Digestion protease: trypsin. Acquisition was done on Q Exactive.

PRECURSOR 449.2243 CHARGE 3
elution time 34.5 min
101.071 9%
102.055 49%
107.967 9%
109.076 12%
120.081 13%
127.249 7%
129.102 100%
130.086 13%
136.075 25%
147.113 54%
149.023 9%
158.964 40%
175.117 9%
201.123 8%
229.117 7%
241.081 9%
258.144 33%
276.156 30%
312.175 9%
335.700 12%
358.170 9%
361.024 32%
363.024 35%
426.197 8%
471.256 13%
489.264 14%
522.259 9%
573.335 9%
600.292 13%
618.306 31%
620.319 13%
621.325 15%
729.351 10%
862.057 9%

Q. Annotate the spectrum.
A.
  147.113 y1 +K
  276.156 y2 +E
  489.264 y4 +NV
  618.306 y5 +E
  358.170 b3 +NKD
  471.256 b4 +L
  600.292 b5 +E
  129.102 y1-H2O
  130.086 y1-NH3
  258.144 y2-H2O
  729.351 y6-NH3
  101.071 immonium Q
  102.055 immonium E

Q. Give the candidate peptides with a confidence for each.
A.
  NKDLEQENVEK	99%

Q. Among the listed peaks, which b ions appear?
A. b3, b4 and b5.

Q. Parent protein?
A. Tropomyosin-1 (TPM1, P17536), residues 29 to 39.

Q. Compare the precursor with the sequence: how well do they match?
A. The m/z calculates to 449.2247, so the error is -0.8 ppm.